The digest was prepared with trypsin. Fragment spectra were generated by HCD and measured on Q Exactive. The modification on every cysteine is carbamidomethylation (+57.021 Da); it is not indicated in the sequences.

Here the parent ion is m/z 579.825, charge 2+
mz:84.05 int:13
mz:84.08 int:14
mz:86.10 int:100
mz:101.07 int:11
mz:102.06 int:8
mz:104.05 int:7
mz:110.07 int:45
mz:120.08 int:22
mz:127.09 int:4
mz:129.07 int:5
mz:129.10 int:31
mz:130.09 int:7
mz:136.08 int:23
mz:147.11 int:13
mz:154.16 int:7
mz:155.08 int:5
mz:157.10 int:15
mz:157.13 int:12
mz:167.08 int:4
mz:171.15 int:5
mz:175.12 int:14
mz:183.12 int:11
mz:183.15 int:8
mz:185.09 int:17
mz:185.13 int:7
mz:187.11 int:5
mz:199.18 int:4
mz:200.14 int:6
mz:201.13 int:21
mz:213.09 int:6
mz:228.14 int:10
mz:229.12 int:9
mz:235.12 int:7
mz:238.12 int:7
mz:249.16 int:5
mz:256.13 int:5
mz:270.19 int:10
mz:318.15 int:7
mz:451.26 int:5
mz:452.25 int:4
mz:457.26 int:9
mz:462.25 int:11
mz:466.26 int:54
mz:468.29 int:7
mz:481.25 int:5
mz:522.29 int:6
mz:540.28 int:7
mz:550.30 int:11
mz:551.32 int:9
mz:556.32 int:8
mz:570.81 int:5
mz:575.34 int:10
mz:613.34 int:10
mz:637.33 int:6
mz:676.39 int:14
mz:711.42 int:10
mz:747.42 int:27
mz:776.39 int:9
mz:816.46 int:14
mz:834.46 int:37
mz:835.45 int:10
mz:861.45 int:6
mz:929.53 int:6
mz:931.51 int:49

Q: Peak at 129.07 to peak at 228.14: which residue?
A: Observed difference: 99.07. Matching residue: valine (V). Residue mass: 99.07.

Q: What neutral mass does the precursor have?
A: 1157.635 Da, i.e. (m/z − 1.00728) × 2.

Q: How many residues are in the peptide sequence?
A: It has 11 residues.

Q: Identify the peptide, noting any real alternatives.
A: AGVPSATITWR, 0.99

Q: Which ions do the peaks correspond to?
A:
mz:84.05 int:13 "?"
mz:84.08 int:14 "?"
mz:86.10 int:100 "immonium L/I"
mz:101.07 int:11 "a2"
mz:102.06 int:8 "?"
mz:104.05 int:7 "?"
mz:110.07 int:45 "?"
mz:120.08 int:22 "?"
mz:127.09 int:4 "?"
mz:129.07 int:5 "b2"
mz:129.10 int:31 "int(GV-CO)"
mz:130.09 int:7 "?"
mz:136.08 int:23 "?"
mz:147.11 int:13 "?"
mz:154.16 int:7 "?"
mz:155.08 int:5 "?"
mz:157.10 int:15 "int(GV)"
mz:157.13 int:12 "?"
mz:167.08 int:4 "int(PS-H2O)"
mz:171.15 int:5 "?"
mz:175.12 int:14 "y1"
mz:183.12 int:11 "?"
mz:183.15 int:8 "?"
mz:185.09 int:17 "int(PS)"
mz:185.13 int:7 "?"
mz:187.11 int:5 "?"
mz:199.18 int:4 "?"
mz:200.14 int:6 "a3"
mz:201.13 int:21 "?"
mz:213.09 int:6 "?"
mz:228.14 int:10 "b3"
mz:229.12 int:9 "?"
mz:235.12 int:7 "?"
mz:238.12 int:7 "int(PSA-H2O)"
mz:249.16 int:5 "?"
mz:256.13 int:5 "int(PSA)"
mz:270.19 int:10 "?"
mz:318.15 int:7 "?"
mz:451.26 int:5 "?"
mz:452.25 int:4 "?"
mz:457.26 int:9 "y8-H2O++"
mz:462.25 int:11 "y3"
mz:466.26 int:54 "y8++"
mz:468.29 int:7 "?"
mz:481.25 int:5 "?"
mz:522.29 int:6 "?"
mz:540.28 int:7 "?"
mz:550.30 int:11 "?"
mz:551.32 int:9 "?"
mz:556.32 int:8 "?"
mz:570.81 int:5 "?"
mz:575.34 int:10 "y4"
mz:613.34 int:10 "?"
mz:637.33 int:6 "?"
mz:676.39 int:14 "y5"
mz:711.42 int:10 "?"
mz:747.42 int:27 "y6"
mz:776.39 int:9 "?"
mz:816.46 int:14 "?"
mz:834.46 int:37 "y7"
mz:835.45 int:10 "?"
mz:861.45 int:6 "?"
mz:929.53 int:6 "?"
mz:931.51 int:49 "y8"

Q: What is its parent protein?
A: Basement membrane-specific heparan sulfate proteoglycan core protein (HSPG2, P98160), residues 1980 to 1990.

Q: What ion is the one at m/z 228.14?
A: m/z 228.14 corresponds to b3, i.e. the first 3 residues (AGV), charge 1+.